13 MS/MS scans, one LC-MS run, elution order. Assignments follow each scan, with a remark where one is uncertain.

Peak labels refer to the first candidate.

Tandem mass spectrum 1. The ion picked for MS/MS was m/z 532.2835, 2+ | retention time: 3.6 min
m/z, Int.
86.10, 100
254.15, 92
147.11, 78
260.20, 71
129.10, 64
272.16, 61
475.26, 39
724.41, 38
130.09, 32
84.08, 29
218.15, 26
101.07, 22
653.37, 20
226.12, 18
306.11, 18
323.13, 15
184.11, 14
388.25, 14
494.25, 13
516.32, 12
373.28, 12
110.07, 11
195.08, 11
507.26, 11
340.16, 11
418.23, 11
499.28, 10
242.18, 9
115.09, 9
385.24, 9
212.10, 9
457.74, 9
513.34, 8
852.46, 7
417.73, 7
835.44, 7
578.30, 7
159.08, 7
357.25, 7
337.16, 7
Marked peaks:
m/z 84.08: imm(K-17)
m/z 86.10: imm(L/I)
m/z 101.07: imm(Q)
m/z 110.07: imm(H)
m/z 129.10: y1-18
m/z 130.09: y1-17
m/z 147.11: y1
m/z 184.11: a2
m/z 195.08: b2-17
m/z 212.10: b2
m/z 218.15: y2
m/z 226.12: PQ internal
m/z 323.13: b3-17
m/z 337.16: QAH internal
m/z 340.16: b3
m/z 388.25: y4
m/z 418.23: y8-17(2+)
m/z 475.26: y9(2+)
m/z 499.28: y5-17
m/z 516.32: y5
m/z 653.37: y6
m/z 724.41: y7
m/z 835.44: y8-17
m/z 852.46: y8
Peptide: NPQAHQGLAK
Confidence: 0.99
Close rivals: none found
Intensity explained: 63% | Order not shown by the fragments: G7-L8

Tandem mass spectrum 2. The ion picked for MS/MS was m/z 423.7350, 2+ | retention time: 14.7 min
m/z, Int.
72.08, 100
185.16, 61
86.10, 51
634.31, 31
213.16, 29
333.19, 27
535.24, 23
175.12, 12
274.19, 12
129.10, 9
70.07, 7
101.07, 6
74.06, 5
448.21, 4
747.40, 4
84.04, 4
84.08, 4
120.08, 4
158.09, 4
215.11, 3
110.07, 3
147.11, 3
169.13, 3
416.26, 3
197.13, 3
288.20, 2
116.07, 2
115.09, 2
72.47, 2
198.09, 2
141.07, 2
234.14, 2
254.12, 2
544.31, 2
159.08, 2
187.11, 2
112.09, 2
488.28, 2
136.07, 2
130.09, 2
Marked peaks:
m/z 72.08: imm(V)
m/z 74.06: imm(T)
m/z 86.10: imm(L/I)
m/z 112.09: imm(R-17)
m/z 141.07: GT-18 internal
m/z 158.09: y1-17
m/z 159.08: GT internal
m/z 175.12: y1
m/z 185.16: a2
m/z 187.11: VS internal
m/z 213.16: b2
m/z 333.19: y3
m/z 448.21: y4
m/z 535.24: y5
m/z 634.31: y6
m/z 747.40: y7
Peptide: VLVSDGTR
Confidence: 0.99
Close rivals: none found
Intensity explained: 81% | Order not shown by the fragments: G6-T7

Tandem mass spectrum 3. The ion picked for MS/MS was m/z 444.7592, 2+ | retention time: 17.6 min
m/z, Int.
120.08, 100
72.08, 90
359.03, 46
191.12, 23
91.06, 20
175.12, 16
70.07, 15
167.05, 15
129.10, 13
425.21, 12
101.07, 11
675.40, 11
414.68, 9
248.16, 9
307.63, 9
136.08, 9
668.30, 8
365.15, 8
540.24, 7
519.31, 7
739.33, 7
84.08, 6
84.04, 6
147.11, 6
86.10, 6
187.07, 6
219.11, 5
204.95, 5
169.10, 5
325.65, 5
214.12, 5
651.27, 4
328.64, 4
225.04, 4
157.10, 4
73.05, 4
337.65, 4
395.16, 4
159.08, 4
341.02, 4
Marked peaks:
m/z 72.08: imm(V)
m/z 84.08: imm(K-17)
m/z 129.10: y1-18
m/z 147.11: y1
m/z 214.12: b3
m/z 248.16: y2
m/z 519.31: y5
m/z 675.40: y7
Peptide: GGVGVATVTK
Confidence: 0.90
Close rivals: none found
Intensity explained: 27% | Order not shown by the fragments: G1-V3, G4-V5, A6-V8
Looks chimeric with: FAQDSYR (2+, m/z 443.70): y1 175.12, b2 219.11, y3 425.21, y4 540.24, y5 668.30, y6 739.33

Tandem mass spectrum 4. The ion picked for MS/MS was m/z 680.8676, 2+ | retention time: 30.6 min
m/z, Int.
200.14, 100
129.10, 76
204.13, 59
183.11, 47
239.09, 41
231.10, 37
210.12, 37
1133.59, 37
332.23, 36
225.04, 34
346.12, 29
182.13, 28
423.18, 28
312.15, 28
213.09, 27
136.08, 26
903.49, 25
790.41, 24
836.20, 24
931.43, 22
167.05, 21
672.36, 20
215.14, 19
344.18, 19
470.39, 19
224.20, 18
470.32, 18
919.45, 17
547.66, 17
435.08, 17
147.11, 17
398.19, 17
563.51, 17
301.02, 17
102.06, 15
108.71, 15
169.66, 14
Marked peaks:
m/z 102.06: imm(E)
m/z 129.10: y1-18
m/z 147.11: y1
m/z 200.14: a2
m/z 204.13: y2
m/z 210.12: b2-18
m/z 312.15: b3-17
m/z 332.23: y3
m/z 344.18: TEL internal
m/z 346.12: TED internal
m/z 672.36: b6
Peptide: QVTELTEDIKGK
Confidence: 0.90
Close rivals: none found
Intensity explained: 41% | Order not shown by the fragments: Q1-T6, E7-I9

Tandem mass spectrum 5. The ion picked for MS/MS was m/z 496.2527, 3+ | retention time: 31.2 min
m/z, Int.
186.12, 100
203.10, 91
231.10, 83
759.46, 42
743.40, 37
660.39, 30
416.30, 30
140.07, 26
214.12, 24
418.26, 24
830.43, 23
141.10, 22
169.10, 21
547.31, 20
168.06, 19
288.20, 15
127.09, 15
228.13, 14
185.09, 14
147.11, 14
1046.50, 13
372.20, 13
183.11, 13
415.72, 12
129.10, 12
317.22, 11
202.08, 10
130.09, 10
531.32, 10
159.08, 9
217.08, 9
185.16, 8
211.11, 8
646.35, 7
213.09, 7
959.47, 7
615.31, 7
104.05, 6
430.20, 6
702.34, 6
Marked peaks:
m/z 129.10: y1-18
m/z 130.09: y1-17
m/z 147.11: y1
m/z 186.12: a2
m/z 214.12: b2
m/z 372.20: y6(2+)
m/z 415.72: y7(2+)
m/z 416.30: y3
m/z 531.32: y4
m/z 646.35: y5
m/z 743.40: y6
m/z 830.43: y7
m/z 959.47: y8
m/z 1046.50: y9
Peptide: NVLNSESPDDIRK
Confidence: 0.99
Close rivals: none found
Intensity explained: 37% | Order not shown by the fragments: N1-V2, L3-N4, I11-R12
Looks chimeric with: TEVLETGIK (2+, m/z 495.28): b2 231.10, y3 317.22, y4 418.26, y5 547.31, y6 660.39, y7 759.46

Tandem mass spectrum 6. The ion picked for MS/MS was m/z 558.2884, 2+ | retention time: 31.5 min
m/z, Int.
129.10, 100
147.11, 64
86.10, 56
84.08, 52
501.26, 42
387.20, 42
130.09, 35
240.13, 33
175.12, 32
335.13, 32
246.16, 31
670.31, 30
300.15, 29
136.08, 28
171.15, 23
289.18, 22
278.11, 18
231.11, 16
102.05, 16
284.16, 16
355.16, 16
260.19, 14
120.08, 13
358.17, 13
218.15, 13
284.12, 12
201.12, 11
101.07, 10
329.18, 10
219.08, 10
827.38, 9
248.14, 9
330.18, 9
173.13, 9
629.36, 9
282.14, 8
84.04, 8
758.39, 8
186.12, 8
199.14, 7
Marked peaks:
m/z 84.04: a1
m/z 84.08: imm(K-17)
m/z 101.07: imm(Q)
m/z 102.05: imm(E)
m/z 120.08: imm(F)
m/z 129.10: y1-18
m/z 130.09: y1-17
m/z 147.11: y1
m/z 201.12: y2-17
m/z 218.15: y2
m/z 231.11: a2
m/z 284.12: PDA internal
m/z 289.18: y3
m/z 330.18: a3
m/z 355.16: PDAA internal
m/z 358.17: b3
m/z 501.26: y5
m/z 629.36: y6
Peptide: (pyro)-QFVEKPDAAK
Confidence: 0.99
Close rivals: none found
Intensity explained: 50% | Order not shown by the fragments: Q1-V3, P6-D7

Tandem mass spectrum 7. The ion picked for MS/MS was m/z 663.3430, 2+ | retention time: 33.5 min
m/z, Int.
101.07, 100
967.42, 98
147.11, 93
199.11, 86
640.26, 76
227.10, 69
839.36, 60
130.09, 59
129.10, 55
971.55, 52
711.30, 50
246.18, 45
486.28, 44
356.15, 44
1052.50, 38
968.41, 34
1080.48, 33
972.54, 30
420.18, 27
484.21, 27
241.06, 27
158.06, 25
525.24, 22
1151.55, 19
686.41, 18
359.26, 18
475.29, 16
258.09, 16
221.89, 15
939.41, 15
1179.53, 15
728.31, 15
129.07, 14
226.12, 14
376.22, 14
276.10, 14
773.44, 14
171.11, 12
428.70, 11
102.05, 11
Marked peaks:
m/z 101.07: imm(Q)
m/z 102.05: imm(E)
m/z 129.10: y1-18
m/z 130.09: y1-17
m/z 147.11: y1
m/z 246.18: y2
m/z 356.15: b7(2+)
m/z 359.26: y3
m/z 420.18: b8(2+)
m/z 484.21: b9(2+)
m/z 525.24: b5
m/z 640.26: b6
m/z 686.41: y6
m/z 711.30: b7
m/z 839.36: b8
m/z 967.42: b9
Peptide: (pyro)-QRGAEDAQQLVK
Confidence: 0.99
Close rivals: none found
Intensity explained: 56% | Order not shown by the fragments: Q1-E5
Looks chimeric with: GAPEPTAVQSLQK (2+, m/z 663.36): b2 129.07, b3 226.12, y4 475.29, y7 773.44, y9 971.55

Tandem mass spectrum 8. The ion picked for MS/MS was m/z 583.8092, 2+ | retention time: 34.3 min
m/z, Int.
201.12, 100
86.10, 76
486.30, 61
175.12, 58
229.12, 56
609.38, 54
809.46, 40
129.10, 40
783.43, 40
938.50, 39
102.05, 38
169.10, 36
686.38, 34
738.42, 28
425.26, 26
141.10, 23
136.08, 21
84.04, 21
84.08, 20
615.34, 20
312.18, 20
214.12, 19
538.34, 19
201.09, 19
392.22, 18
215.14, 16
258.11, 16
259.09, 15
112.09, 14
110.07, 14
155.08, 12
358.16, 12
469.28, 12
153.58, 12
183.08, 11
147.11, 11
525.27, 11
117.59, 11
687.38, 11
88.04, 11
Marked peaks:
m/z 84.04: imm(E-18)
m/z 86.10: imm(L/I)
m/z 102.05: imm(E)
m/z 110.07: imm(H)
m/z 112.09: imm(R-17)
m/z 175.12: y1
m/z 183.08: EA-18 internal
m/z 201.09: EA internal
m/z 201.12: a2
m/z 229.12: b2
m/z 259.09: EE internal
m/z 312.18: y2
m/z 358.16: b3
m/z 425.26: y3
m/z 525.27: y9-18(2+)
m/z 538.34: y4
m/z 609.38: y5
m/z 738.42: y6
m/z 809.46: y7
m/z 938.50: y8
Peptide: VEEAEALLHR
Confidence: 0.99
Close rivals: none found
Intensity explained: 60% | Order not shown by the fragments: V1-E2

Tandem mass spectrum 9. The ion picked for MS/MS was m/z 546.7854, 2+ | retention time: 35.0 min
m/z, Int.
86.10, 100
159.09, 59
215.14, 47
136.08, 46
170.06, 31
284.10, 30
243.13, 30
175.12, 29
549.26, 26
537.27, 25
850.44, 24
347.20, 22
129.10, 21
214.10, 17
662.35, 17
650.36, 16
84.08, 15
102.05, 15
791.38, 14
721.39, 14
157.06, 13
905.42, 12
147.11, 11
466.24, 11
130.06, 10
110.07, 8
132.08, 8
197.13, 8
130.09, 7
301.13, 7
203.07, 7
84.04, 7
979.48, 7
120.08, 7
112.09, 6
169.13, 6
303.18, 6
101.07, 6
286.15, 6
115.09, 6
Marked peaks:
m/z 84.04: imm(E-18)
m/z 86.10: imm(L/I)
m/z 101.07: imm(Q)
m/z 102.05: imm(E)
m/z 112.09: imm(R-17)
m/z 136.08: imm(Y)
m/z 175.12: y1
m/z 215.14: a2
m/z 243.13: b2
m/z 286.15: y2-17
m/z 303.18: y2
m/z 466.24: y3
m/z 537.27: y4
m/z 650.36: y5
m/z 721.39: y6
m/z 850.44: y7
m/z 979.48: y8
Peptide: LEEALAYQR
Confidence: 0.99
Close rivals: none found
Intensity explained: 52% | Order not shown by the fragments: none
Looks chimeric with: WNELSDATR (2+, m/z 546.26): b2 301.13, y3 347.20, y5 549.26, y6 662.35, y7 791.38, y8 905.42

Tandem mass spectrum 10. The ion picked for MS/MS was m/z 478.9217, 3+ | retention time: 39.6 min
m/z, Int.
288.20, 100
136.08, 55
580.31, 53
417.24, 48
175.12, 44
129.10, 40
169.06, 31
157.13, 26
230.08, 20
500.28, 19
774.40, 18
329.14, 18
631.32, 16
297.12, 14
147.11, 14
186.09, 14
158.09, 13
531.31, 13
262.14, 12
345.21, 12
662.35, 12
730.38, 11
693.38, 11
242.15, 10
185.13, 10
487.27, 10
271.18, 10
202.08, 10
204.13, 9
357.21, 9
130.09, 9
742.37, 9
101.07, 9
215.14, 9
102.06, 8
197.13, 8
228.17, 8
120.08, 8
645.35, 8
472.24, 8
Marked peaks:
m/z 101.07: imm(Q)
m/z 102.06: imm(E)
m/z 136.08: imm(Y)
m/z 158.09: y1-17
m/z 175.12: y1
m/z 228.17: b2
m/z 271.18: y2-17
m/z 288.20: y2
m/z 417.24: y3
m/z 580.31: y4
m/z 742.37: b7
Peptide: VKQVDGDLYEIR
Confidence: 0.98
Close rivals: none found
Intensity explained: 47% | Order not shown by the fragments: V1-K2, Q3-D7

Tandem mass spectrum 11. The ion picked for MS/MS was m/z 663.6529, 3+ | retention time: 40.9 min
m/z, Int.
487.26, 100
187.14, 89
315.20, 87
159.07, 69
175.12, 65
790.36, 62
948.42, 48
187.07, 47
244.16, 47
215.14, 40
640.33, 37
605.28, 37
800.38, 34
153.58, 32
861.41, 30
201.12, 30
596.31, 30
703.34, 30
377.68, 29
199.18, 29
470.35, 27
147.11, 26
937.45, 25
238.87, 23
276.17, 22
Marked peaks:
m/z 159.07: a2
m/z 175.12: y1
m/z 187.07: b2
m/z 487.26: y5
m/z 596.31: b6-18
m/z 703.34: y7
m/z 790.36: y8
m/z 800.38: b8
m/z 861.41: y9
m/z 937.45: y19(2+)
Peptide: DAIDKADALQSASSEPAGSR
Confidence: 0.90
Close rivals: none found
Intensity explained: 45% | Order not shown by the fragments: I3-A8, L9-S11, S14-E15, P16-S19

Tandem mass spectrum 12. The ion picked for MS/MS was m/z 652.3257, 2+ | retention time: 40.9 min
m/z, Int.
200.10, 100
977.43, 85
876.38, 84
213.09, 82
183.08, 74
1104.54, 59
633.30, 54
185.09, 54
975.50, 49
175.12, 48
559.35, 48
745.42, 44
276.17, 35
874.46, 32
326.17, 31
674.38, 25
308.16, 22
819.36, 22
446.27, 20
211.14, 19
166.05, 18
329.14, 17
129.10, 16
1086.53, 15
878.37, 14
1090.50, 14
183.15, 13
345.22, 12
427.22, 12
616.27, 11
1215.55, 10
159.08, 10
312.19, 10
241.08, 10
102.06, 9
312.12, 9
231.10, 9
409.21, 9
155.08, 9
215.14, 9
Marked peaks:
m/z 102.06: imm(E)
m/z 159.08: TG internal
m/z 175.12: y1
m/z 183.08: b2-17
m/z 200.10: b2
m/z 215.14: LT internal
m/z 231.10: ET internal
m/z 312.12: b3-17
m/z 329.14: b3
m/z 345.22: y3
m/z 446.27: y4
m/z 559.35: y5
m/z 674.38: y6
m/z 745.42: y7
m/z 874.46: y8
m/z 975.50: y9
m/z 1104.54: y10
Peptide: AQETEADLTGLR
Confidence: 0.99
Close rivals: none found
Intensity explained: 47% | Order not shown by the fragments: A1-Q2, G10-L11
Looks chimeric with: DPLTGGEPMETR (2+, m/z 651.80): b2 213.09, y2 276.17, b3 326.17, b4 427.22, y5 633.30, y7 819.36, y8 876.38, y9 977.43

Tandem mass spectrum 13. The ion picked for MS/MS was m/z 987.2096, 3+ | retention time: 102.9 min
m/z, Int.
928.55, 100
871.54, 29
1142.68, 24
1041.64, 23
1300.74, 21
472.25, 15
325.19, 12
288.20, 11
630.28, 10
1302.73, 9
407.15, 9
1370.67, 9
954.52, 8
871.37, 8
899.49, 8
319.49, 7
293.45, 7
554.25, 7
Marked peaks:
m/z 288.20: y2
m/z 325.19: PIN internal
m/z 407.15: FGSD internal
m/z 472.25: PINF internal
m/z 630.28: b7-18
m/z 871.54: y8
m/z 928.55: y9
m/z 1041.64: y10
m/z 1142.68: y11
m/z 1300.74: y13
Peptide: AAFGSDVADLKPINFISATIGGQTALIIR
Confidence: 0.60
Close rivals: anything else (0.40)

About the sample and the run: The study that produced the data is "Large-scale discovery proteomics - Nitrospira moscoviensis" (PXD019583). The analysed material came from Nitrospira moscoviensis. Sample conditions: run type: fraction series; strain: M-1; genome: NZ_CP011801.1; material: cells; medium: NOB mineral salts medium with nitrite; setting: membrane bioreactor, steady state; extract: soluble protein fraction, high pH reversed-phase fractionated; fraction: high pH fraction 2. The proteins were cleaved with trypsin. The instrument in this experiment was Q Exactive.